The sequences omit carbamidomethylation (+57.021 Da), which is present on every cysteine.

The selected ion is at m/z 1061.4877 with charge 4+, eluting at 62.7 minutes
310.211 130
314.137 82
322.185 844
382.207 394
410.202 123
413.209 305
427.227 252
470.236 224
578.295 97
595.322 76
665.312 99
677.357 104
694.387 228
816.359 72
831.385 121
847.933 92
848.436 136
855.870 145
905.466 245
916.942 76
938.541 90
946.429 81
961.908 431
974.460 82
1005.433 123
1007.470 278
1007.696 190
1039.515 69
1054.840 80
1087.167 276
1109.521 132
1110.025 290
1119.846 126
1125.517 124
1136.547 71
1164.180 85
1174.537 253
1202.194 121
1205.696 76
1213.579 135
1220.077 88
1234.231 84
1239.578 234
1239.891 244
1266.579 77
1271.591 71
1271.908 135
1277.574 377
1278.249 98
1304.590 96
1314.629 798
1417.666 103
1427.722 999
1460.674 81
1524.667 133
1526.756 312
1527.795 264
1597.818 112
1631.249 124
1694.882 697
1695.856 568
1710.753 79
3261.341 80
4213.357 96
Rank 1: SEPVINNDNPLESNDEKEGQEATCSRPQIVPEPMDFR selected as M+1, 0.70; else SEPVINNDNPLESNDEKEGQ(deam)EATCSRPQIVPEPMDFR, 0.10; else another sequence or form, 0.20
Precursor neutral mass: 4241.922 Da (M+1 peak)
Identified fragments (top candidate):
322.185  y2
665.312  y5
916.942  y15^2+
1109.521  y19^2+
1460.674  y25^2+
1054.840  y27^3+
1087.167  y28^3+
1239.578  y32^3+
314.137  b3
413.209  b4
1304.590  b12-18
1110.025  y19^2+ isotope

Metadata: Organism of origin: Homo sapiens. Sample conditions: clinical group: rheumatoid arthritis; material: CD19+ B cells; treatment: tocilizumab; time: 4 months; method: LC-MS/MS Q Exactive. Proteins were subjected to digestion with trypsin. Fragmentation type: HCD.